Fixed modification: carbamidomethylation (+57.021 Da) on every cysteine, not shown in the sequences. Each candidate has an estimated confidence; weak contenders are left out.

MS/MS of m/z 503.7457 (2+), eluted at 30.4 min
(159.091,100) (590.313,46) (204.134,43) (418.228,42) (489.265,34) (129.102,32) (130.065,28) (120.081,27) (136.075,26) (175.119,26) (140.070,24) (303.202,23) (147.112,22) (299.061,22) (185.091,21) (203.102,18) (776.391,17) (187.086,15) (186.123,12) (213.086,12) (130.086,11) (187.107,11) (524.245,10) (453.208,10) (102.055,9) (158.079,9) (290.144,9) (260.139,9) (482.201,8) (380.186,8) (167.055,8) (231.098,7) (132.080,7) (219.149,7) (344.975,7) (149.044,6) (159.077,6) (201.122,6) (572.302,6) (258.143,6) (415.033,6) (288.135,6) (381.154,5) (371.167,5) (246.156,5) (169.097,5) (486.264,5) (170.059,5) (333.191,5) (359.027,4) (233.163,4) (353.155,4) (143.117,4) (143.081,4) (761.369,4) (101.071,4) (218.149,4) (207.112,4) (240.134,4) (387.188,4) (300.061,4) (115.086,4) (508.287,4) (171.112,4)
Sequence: ETWTAN[+0.9840]VGK
How sure: very high
Lower-ranked matches: none in contention
Elemental formula: C44H67N11O16
Intensity explained: 55%
Backbone bonds with an ion: 7 of 8
Precursor neutral mass: 1005.477 Da
Order taken from the database: E1-T2
Interpreted peaks:
| m/z | ion |
|---|---|
| 159.091 | immonium W |
| 590.313 | y6+ |
| 204.134 | y2+ |
| 418.228 | y4+ |
| 489.265 | y5+ |
| 129.102 | y1-H2O+ |
| 303.202 | y3+ |
| 147.112 | y1+ |
| 203.102 | a2+ |
| 776.391 | y7+ |
| 186.123 | y2-H2O+ |
| 213.086 | b2-H2O+ |
| 130.086 | y1-NH3+ |
| 187.107 | y2-NH3+ |
| 102.055 | a1+ |
| 260.139 | TW-CO internal |
| 380.186 | y7-NH3++ |
| 231.098 | b2+ |
| 572.302 | y6-H2O+ |
| 288.135 | TW internal |
| 387.188 | TAN[+0.9840]V internal |

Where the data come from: The sample material stems from Homo sapiens. Sample details: material: dental calculus; extract: EDTA demineralization, FASP tryptic digest. Proteins were subjected to digestion with trypsin. These spectra were measured on Q Exactive HF.